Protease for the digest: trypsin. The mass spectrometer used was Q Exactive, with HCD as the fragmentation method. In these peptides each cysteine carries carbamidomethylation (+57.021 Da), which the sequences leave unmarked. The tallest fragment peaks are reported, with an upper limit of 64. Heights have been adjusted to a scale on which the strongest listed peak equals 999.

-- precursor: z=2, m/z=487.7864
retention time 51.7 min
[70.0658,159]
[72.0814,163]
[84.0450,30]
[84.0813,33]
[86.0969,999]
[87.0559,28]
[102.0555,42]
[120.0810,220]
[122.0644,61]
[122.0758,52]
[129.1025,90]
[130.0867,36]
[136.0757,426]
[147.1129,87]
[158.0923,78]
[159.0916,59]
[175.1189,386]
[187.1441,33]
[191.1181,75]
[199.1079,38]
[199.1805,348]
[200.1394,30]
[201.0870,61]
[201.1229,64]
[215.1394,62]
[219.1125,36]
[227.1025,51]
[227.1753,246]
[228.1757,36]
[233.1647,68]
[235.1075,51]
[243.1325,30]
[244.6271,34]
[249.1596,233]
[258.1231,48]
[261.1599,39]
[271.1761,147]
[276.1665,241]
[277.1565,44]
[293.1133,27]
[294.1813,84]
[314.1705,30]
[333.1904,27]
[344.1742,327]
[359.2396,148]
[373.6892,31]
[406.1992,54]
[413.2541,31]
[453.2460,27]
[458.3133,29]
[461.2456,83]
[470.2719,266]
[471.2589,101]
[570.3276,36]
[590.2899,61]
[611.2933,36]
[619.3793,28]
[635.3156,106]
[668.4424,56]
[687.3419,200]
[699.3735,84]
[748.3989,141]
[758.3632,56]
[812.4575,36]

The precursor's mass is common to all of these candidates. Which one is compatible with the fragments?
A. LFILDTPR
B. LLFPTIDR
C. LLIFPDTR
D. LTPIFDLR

Result: C, LLIFPDTR. b and y ions matched in the spectrum: 3 for A, 3 for B, 6 for C and 2 for D.

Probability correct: 98%
Fragment matches: 175.12 y1, 276.17 y2, 244.63 y4++, 635.32 y5, 748.40 y6, 227.18 b2, 158.09 y1-NH3, 199.18 a2, 233.16 IF-CO internal, 261.16 IF internal, 70.07 imm P, 86.10 imm L/I, 120.08 imm F